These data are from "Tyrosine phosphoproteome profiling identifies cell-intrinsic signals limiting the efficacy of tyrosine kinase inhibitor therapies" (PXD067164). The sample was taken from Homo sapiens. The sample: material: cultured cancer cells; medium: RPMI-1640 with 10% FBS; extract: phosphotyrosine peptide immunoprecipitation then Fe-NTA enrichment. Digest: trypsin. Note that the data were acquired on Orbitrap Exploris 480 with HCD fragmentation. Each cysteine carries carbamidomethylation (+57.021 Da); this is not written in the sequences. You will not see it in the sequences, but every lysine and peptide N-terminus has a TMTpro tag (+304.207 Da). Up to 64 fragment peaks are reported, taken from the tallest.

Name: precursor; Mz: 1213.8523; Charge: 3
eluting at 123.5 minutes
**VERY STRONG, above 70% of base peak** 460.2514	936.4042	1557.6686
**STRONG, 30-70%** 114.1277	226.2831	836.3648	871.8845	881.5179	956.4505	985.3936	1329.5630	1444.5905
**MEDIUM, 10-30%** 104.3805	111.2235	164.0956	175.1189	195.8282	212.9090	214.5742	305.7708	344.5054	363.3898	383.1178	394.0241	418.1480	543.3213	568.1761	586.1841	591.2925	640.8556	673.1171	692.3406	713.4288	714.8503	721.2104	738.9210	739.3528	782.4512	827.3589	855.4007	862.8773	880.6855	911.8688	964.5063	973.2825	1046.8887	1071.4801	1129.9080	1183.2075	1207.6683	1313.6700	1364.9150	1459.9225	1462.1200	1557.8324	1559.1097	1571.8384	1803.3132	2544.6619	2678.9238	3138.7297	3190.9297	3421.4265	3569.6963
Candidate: THAVS[Phospho]VSETDDY[Phospho]AEIIDEEDTYTMPSTR (prob. 0.65); else THAVSVS[Phospho]ETDDY[Phospho]AEIIDEEDTYTMPSTR (prob. 0.25); else THAVSVSET[Phospho]DDY[Phospho]AEIIDEEDTYTMPSTR (prob. 0.10)
The fragments leave the site open.
Observed mass: 3638.535 Da
Assignments under the best match:
175.1189,y1
460.2514,y4
591.2925,y5
692.3406,y6
855.4007,y7
956.4505,y8
1071.4801,y9
1329.5630,y11
1444.5905,y12
1557.6686,y13
543.3213,b2
713.4288,b4
985.3936,b14^2+
782.4512,b5-H3PO4
881.5179,b6-H3PO4
1313.6700,b10-H3PO4
714.8503,b11-H3PO4^2+
836.3648,b12-H3PO4^2+
871.8845,b13-H3PO4^2+
911.8688,b13-H2O^2+
936.4042,b14-H3PO4^2+